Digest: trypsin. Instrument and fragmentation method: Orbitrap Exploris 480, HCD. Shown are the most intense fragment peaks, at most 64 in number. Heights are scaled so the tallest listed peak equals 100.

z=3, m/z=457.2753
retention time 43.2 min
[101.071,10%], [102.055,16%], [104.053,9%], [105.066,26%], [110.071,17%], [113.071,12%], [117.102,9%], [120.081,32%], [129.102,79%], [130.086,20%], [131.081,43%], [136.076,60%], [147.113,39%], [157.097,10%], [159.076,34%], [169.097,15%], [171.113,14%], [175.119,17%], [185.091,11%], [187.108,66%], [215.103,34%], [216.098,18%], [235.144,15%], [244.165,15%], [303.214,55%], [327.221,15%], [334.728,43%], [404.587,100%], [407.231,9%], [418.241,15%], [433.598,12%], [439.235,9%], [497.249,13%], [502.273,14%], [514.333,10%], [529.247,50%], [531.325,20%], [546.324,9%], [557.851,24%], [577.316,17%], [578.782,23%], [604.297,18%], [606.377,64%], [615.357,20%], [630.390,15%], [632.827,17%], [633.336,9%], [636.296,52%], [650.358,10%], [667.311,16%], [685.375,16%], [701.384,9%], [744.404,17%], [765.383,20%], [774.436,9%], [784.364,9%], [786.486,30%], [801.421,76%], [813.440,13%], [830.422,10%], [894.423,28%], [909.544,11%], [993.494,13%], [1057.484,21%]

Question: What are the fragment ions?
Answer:
m/z 131.081: a2
m/z 159.076: b2
m/z 175.119: y1
m/z 303.214: y2
m/z 404.587: y11^3
m/z 418.241: y3
m/z 433.598: y12^3
m/z 514.333: y9^2
m/z 531.325: y4
m/z 557.851: y10^2
m/z 606.377: y11^2
m/z 630.390: y5
m/z 786.486: y7

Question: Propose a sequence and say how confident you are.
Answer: ASPSLKGVVIDKR
Confidence: 0.99
Other contenders: -
Another precursor seems to contribute: VDVYEDKDM(+15.99)LK (3+, m/z 457.55): y1 147.113, b2 215.103, y3 407.231, y5 650.358, y6 765.383, y7 894.423, y8 1057.484